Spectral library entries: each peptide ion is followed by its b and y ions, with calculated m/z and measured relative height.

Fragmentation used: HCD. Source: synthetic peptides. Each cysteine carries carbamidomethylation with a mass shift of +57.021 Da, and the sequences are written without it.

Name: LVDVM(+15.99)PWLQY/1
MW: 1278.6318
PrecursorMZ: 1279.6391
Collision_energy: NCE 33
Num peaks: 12
213.160 60 b2
310.140 190 y2
328.187 300 b3
423.224 190 y3
427.255 260 b4
574.291 300 b5
671.343 50 b6
706.356 999 y5
853.391 100 y6
857.423 160 b7
970.507 90 b8
1098.565 40 b9

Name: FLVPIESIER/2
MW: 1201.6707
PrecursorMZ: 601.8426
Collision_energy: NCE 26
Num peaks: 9
261.160 599 b2
360.228 100 b3
422.232 410 y7^2
471.766 150 y8^2
504.278 20 y4
633.320 60 y5
746.404 40 y6
843.457 999 y7
942.525 150 y8

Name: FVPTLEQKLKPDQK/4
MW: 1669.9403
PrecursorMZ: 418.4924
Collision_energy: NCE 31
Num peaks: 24
147.113 200 y1
244.129 50 y4^2
247.144 380 b2
275.171 549 y2
308.177 30 y5^2
328.866 20 y8^3
364.719 30 y6^2
390.198 60 y3
409.575 30 y10^3
428.766 40 y7^2
443.258 70 y11^3
475.608 999 y12^3
487.251 709 y4
492.795 100 y8^2
557.317 200 y9^2
558.329 50 b5
613.859 470 y10^2
615.346 240 y5
664.383 719 y11^2
712.909 20 y12^2
728.430 180 y6
856.525 80 y7
984.584 40 y8
1113.626 40 y9

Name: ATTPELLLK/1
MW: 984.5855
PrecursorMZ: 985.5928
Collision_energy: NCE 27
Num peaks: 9
260.197 50 y2
373.281 280 y3
486.365 340 y4
500.235 80 b5
613.319 280 b6
712.460 999 y6
726.403 490 b7
813.508 170 y7
839.487 330 b8

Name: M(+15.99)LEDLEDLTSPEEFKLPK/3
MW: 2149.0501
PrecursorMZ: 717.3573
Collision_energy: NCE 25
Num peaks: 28
147.113 19 y1
244.166 346 y2
261.127 500 b2
357.250 96 y3
390.169 250 b3
485.345 38 y4
494.279 596 y8^2
505.196 115 b4
537.795 327 y9^2
588.319 192 y10^2
618.280 77 b5
632.413 58 y5
644.861 115 y11^2
702.374 230 y12^2
747.323 77 b6
761.456 58 y6
766.896 346 y13^2
823.438 192 y14^2
862.350 192 b7
880.951 538 y15^2
890.498 38 y7
945.473 999 y16^2
975.434 77 b8
987.551 461 y8
1002.015 192 y17^2
1074.583 192 y9
1076.482 38 b9
1175.631 96 y10

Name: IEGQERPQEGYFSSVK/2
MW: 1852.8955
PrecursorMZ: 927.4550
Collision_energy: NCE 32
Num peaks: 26
147.113 999 y1
243.134 460 b2
246.181 669 y2
300.155 120 b3
333.213 559 y3
420.245 599 y4
557.257 90 b5
562.770 180 b10^2
567.314 330 y5
644.302 320 b11^2
717.836 170 b12^2
730.377 80 y6
761.352 100 b13^2
806.392 819 y14^2
870.913 110 y15^2
916.441 90 y8
938.469 190 b8
1067.512 310 b9
1124.533 330 b10
1141.552 330 y10
1287.596 549 b11
1426.696 60 y12
1434.665 250 b12
1521.697 180 b13
1608.729 280 b14
1707.797 210 b15

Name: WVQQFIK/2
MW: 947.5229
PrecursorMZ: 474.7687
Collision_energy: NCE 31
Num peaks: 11
147.113 430 y1
260.197 200 y2
286.155 210 b2
407.265 300 y3
414.214 60 b3
535.324 230 y4
542.272 40 b4
663.382 979 y5
689.341 50 b5
762.451 999 y6
802.425 30 b6

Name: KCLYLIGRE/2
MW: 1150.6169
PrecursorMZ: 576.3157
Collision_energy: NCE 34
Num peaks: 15
148.060 100 y1
289.133 230 b2
294.179 20 y5^2
304.162 30 y2
361.183 270 y3
402.217 90 b3
474.267 340 y4
502.789 40 b8^2
565.280 50 b4
587.351 470 y5
678.364 50 b5
750.414 759 y6
791.448 30 b6
863.499 889 y7
1023.529 999 y8